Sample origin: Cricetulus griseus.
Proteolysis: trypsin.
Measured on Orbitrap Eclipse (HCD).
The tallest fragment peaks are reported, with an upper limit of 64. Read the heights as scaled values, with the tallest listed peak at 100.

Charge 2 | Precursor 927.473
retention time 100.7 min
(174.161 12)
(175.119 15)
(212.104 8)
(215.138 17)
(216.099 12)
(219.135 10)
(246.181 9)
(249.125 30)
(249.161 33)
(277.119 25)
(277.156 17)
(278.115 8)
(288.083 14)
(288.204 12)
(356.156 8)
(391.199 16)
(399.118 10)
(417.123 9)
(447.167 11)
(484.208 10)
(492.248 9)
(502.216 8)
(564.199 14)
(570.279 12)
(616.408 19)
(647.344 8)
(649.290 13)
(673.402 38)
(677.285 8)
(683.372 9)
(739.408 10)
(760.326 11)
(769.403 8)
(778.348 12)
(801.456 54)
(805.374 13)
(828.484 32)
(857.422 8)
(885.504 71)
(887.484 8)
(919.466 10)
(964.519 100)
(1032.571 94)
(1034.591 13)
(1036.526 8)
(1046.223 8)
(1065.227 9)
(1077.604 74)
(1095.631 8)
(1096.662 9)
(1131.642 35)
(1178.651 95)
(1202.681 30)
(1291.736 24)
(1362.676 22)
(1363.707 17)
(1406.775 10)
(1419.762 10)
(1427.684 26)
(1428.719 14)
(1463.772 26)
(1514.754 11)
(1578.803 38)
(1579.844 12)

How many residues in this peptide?
It contains 17 residues.

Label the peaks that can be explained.
y2 +VK = 246.181; y6 = 616.408; y8 +PD = 828.484; y9 +G = 885.504; y10 +F = 1032.571; y11 +V = 1131.642; y12 +A = 1202.681; y14 +TC[Carbamidomethyl] = 1463.772; b2 +LY = 277.156; b3 +N = 391.199; b4 +T = 492.248; a2 = 249.161; int. NTC[Carbamidomethyl]A = 447.167

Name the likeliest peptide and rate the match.
LYNTC[Carbamidomethyl]AVFGPDGSLLVK, probability 0.99
Likely co-fragmented peptide: FEDGDLTLYQSNAILR (2+), giving y1 = 175.119; b2 = 277.119; y2 = 288.204; b5 = 564.199; y6 = 673.402; y7 = 801.456; y8 = 964.519; y9 = 1077.604; y10 = 1178.651; y11 = 1291.736; y12 = 1406.775